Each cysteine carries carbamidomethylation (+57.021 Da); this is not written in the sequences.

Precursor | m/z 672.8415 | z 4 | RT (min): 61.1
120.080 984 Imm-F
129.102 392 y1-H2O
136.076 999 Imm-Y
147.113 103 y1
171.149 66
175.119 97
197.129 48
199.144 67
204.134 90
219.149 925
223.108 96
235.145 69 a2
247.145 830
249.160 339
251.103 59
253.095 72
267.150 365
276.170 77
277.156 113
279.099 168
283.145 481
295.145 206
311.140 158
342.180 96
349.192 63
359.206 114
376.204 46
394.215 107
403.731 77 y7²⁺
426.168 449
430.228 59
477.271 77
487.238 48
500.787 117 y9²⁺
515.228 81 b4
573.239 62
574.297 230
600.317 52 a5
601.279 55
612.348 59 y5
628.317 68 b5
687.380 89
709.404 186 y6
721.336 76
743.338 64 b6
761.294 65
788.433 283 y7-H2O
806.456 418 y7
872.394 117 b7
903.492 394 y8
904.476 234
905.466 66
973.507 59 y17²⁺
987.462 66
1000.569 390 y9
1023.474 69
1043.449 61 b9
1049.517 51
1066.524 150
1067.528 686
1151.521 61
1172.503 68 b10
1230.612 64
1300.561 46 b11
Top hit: YVDHLDENGEQIFKPPPPHQSLK
Match probability: 98%
PTMs: none
Mass error: +0.9 ppm
Explained intensity: 41%
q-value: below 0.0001
Residues the ladder does not order: Y1-H4, N8-G9, I12-K14, H19-L22

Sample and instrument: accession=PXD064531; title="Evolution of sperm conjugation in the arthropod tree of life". The sample: organism: Cuerna striata; material: spermatostyles (pooled from several males); extract: SDS-PAGE gel slice, in-gel tryptic digest; fraction: gel slice 3. Proteolytic enzyme: trypsin. The spectra were recorded on Orbitrap Fusion Lumos.